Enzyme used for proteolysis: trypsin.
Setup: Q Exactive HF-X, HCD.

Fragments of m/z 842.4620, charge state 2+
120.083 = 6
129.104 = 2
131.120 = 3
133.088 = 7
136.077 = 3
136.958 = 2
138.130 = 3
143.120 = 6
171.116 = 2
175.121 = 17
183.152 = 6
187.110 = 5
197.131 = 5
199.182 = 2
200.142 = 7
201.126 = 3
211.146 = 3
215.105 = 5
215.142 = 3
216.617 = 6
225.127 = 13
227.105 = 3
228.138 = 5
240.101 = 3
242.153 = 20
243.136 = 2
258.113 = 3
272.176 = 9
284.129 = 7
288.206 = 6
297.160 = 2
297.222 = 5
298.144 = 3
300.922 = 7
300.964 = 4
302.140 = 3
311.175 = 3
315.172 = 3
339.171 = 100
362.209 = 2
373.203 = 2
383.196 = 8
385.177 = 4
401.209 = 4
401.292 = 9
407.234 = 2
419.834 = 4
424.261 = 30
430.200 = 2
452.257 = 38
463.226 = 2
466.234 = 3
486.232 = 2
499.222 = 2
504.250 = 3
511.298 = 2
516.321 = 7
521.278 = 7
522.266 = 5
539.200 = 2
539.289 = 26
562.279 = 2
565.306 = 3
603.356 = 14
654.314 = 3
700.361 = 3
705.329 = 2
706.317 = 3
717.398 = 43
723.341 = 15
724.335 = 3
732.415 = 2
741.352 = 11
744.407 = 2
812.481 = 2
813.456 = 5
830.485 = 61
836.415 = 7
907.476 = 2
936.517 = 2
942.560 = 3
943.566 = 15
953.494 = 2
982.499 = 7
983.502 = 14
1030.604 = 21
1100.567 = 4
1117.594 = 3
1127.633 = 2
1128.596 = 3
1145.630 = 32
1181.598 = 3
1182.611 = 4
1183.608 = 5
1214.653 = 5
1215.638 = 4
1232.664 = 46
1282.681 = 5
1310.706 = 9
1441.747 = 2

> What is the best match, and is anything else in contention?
{"[-17.0265]-QLNLSDSIINSDLLR": "confident"}

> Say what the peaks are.
175.121 is y1, 197.131 is a2, 200.142 is int(LN-CO), 201.126 is int(LS), 225.127 is b2, 228.138 is int(LN), 288.206 is y2, 297.160 is int(NLS-H2O), 311.175 is a3, 315.172 is int(NLS), 339.171 is b3, 401.292 is y3, 407.234 is y7-NH3++, 424.261 is a4, 430.200 is int(NLSD), 452.257 is b4, 511.298 is a5, 516.321 is y4, 521.278 is b5-H2O, 522.266 is b5-NH3, 539.289 is b5, 603.356 is y5, 654.314 is b6, 717.398 is y6, 723.341 is b7-H2O, 741.352 is b7, 812.481 is y7-H2O, 813.456 is y7-NH3, 830.485 is y7, 943.566 is y8, 1030.604 is y9, 1128.596 is y10-NH3, 1145.630 is y10, 1214.653 is y11-H2O, 1215.638 is y11-NH3, 1232.664 is y11

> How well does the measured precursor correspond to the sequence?
The mass error is +15.2 ppm, as the calculated m/z is 842.4492.

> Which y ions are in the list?
y1, y2, y3, y4, y5, y6, y7, y8, y9, y10 and y11.

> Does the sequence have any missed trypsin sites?
No.